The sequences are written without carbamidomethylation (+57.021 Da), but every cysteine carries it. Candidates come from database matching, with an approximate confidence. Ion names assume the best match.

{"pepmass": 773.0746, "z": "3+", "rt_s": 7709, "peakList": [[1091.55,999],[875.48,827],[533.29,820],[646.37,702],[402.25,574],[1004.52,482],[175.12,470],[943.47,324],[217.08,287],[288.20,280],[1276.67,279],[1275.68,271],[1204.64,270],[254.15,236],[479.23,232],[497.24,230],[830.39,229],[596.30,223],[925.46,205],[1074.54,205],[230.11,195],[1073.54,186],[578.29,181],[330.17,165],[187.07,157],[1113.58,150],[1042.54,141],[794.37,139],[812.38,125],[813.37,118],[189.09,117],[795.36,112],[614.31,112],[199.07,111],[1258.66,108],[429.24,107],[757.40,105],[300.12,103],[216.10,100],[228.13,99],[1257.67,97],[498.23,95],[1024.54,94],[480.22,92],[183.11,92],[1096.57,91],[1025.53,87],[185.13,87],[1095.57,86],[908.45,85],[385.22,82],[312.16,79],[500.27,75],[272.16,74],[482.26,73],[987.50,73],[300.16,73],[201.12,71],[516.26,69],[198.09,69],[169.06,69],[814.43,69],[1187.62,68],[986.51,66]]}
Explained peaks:
  169.06 b2-H2O
  175.12 y1
  183.11 int TV-H2O
  185.13 int AL
  187.07 b2
  189.09 int SE-CO
  198.09 int NT-H2O
  199.07 int SE-H2O
  201.12 int TV
  216.10 int NT
  217.08 int SE
  228.13 int IN
  230.11 int TQ
  272.16 a3
  288.20 y2
  300.16 b3
  312.16 int SEL-H2O
  330.17 int SEL
  385.22 y3-NH3
  402.25 y3
  429.24 y7-H2O^2+
  497.24 b5-H2O
  516.26 y4-NH3
  533.29 y4
  596.30 b6-H2O
  614.31 b6
  646.37 y5
  757.40 y6-NH3
  812.38 b8-H2O
  830.39 b8
  875.48 y7
  925.46 b9-H2O
  943.47 b9
  986.51 y8-H2O
  987.50 y8-NH3
  1004.52 y8
  1042.54 b10
  1073.54 y9-H2O
  1074.54 y9-H2O iso1
  1091.55 y9
  1095.57 b11-H2O
  1096.57 b11-H2O iso1
  1113.58 b11
  1204.64 y10
  1257.67 y11-H2O
  1258.66 y11-NH3
  1275.68 y11
  1276.67 y11 iso1
Likeliest peptide: EGINTVSELVALSETQLMNIR [very strong, 99%]
Theoretical neutral mass: 2316.1995 Da
Precursor mass error: +1.1 ppm
Matched intensity: 85%
Backbone bonds with an ion: 15 of 20
Observed mass: 2316.202 Da

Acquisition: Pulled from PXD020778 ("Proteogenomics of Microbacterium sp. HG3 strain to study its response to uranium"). Species sampled: Microbacterium sp. Experimental condition: strain: HG3. The proteins underwent trypsin digestion. MS used: Q Exactive HF.